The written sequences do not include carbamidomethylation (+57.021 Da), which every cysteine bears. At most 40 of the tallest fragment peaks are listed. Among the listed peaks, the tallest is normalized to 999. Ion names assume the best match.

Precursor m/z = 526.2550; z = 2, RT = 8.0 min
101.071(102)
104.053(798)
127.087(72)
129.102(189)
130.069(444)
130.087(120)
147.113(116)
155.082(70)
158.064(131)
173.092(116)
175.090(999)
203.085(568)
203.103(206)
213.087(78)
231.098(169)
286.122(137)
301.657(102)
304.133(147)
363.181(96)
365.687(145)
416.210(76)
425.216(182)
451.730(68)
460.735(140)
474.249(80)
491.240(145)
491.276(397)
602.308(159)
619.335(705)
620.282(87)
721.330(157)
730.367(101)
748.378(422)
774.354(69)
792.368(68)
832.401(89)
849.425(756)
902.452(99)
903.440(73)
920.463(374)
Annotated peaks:
147.113 → y1
491.276 → y4
619.335 → y5
748.378 → y6
849.425 → y7
425.216 → y7^2
920.463 → y8
460.735 → y8^2
203.085 → b2
304.133 → b3
774.354 → b7
129.102 → y1-H2O
130.087 → y1-NH3
474.249 → y4-NH3
602.308 → y5-NH3
301.657 → y5-NH3^2
730.367 → y6-H2O
365.687 → y6-H2O^2
832.401 → y7-NH3
416.210 → y7-H2O^2
902.452 → y8-H2O
903.440 → y8-NH3
451.730 → y8-H2O^2
286.122 → b3-H2O
175.090 → a2
155.082 → int(AT-H2O)
173.092 → int(AT)
203.103 → int(TE-CO)
213.087 → int(TE-H2O)
231.098 → int(TE)
101.071 → immonium Q
104.053 → immonium M
Likeliest peptide: MATEQGRMK - confident, 99%
Elemental formula: C41H74N14O14S2
Mass error: +0.4 ppm
Intensity explained: 87%
Backbone bonds with an ion: 7 of 8
Protein's organism: Mus musculus
Precursor neutral mass: 1050.495 Da
Order taken from the database: G6-R7

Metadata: The sample under study is from Mus musculus. The sample: fraction: SAX fraction pH 11. The proteins had been digested by trypsin. Fragmentation mode: HCD.